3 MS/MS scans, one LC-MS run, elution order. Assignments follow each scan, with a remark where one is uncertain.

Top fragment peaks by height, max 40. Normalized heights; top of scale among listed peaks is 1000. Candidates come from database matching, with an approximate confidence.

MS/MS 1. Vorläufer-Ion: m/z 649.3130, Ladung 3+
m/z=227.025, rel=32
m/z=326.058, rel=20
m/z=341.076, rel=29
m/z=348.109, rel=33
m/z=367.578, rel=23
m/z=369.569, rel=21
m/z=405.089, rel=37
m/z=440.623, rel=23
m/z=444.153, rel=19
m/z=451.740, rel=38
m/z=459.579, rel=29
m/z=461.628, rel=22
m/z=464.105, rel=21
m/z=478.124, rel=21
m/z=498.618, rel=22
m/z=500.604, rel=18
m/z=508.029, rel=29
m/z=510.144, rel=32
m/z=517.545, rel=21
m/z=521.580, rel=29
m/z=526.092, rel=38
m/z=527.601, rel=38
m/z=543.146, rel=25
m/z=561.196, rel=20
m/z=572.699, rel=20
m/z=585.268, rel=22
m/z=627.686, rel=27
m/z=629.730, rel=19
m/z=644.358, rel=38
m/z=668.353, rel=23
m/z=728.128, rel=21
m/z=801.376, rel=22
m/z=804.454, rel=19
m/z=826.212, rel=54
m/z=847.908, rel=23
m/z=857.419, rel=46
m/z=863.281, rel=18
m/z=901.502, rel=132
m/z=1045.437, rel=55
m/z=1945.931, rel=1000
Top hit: ALRDESEEDPKEIEASK, probability 60%
Observed mass: 1944.917 Da
What each peak is: 801.38 [b(7)]; 804.45 [y(7)]; 847.91 [b(15)-H2O(2+)]; 901.50 [y(8)]; 1045.44 [b(9)]; 1945.93 [precursor]

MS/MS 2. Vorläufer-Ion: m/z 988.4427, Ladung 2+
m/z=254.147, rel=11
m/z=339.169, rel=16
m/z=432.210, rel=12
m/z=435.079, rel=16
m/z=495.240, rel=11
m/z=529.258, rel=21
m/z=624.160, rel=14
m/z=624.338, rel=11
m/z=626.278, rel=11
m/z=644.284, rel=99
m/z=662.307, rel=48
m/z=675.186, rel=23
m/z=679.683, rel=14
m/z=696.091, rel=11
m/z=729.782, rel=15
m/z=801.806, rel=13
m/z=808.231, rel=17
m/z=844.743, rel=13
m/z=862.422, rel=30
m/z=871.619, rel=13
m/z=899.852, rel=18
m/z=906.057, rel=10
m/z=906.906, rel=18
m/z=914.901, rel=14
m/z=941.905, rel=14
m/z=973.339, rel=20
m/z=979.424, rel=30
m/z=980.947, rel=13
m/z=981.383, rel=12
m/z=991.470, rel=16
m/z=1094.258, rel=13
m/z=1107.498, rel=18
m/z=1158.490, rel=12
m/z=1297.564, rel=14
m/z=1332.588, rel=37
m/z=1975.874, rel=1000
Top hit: ITGAADDPEDETVTEEQR, probability 90%
Modified residues: none
Matched intensity: 78%
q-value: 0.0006
Observed mass: 1974.871 Da
What each peak is: 254.15 [b(3)-H2O]; 529.26 [b(6)]; 626.28 [b(7)-H2O]; 644.28 [b(7)]; 662.31 [y(5)]; 862.42 [y(7)]; 979.42 [precursor-H2O(2+)]; 991.47 [y(8)]; 1332.59 [y(11)]; 1975.87 [precursor]

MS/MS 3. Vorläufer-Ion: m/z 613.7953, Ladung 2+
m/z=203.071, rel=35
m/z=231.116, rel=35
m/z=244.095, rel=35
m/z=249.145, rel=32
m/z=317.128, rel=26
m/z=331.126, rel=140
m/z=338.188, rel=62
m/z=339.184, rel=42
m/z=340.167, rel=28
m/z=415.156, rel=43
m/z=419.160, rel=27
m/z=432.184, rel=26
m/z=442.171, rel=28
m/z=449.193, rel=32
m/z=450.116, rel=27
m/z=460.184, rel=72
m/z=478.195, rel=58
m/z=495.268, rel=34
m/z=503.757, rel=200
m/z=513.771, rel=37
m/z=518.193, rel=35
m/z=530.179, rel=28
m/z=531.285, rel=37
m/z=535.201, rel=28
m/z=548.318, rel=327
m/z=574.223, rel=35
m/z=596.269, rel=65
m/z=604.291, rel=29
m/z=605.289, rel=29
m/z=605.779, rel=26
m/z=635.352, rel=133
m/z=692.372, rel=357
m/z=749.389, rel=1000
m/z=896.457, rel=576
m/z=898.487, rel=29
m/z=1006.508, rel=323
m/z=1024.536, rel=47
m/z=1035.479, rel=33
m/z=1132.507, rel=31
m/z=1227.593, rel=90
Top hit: SDQFGGSPIYR, probability 99%
Modified residues: none
Matched intensity: 81%
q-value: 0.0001
Observed mass: 1225.576 Da
What each peak is: 244.10 [DQ internal]; 331.13 [b(3)]; 338.19 [y(2)]; 460.18 [b(4)-H2O]; 478.20 [b(4)]; 503.76 [y(9)-H2O(2+)]; 518.19 [b(5)-NH3]; 531.29 [y(4)-NH3]; 548.32 [y(4)]; 574.22 [b(6)-H2O]; 605.29 [precursor-NH3(2+)]; 635.35 [y(5)]; 692.37 [y(6)]; 749.39 [y(7)]; 896.46 [y(8)]; 1006.51 [y(9)-H2O]; 1024.54 [y(9)]

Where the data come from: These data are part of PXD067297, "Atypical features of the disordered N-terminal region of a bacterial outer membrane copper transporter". The sample analysed here came from Caulobacter vibrioides NA1000. Conditions of this sample: strain: NA1000; medium: PYE. Digested with trypsin. The mass spectrometer was timsTOF Pro.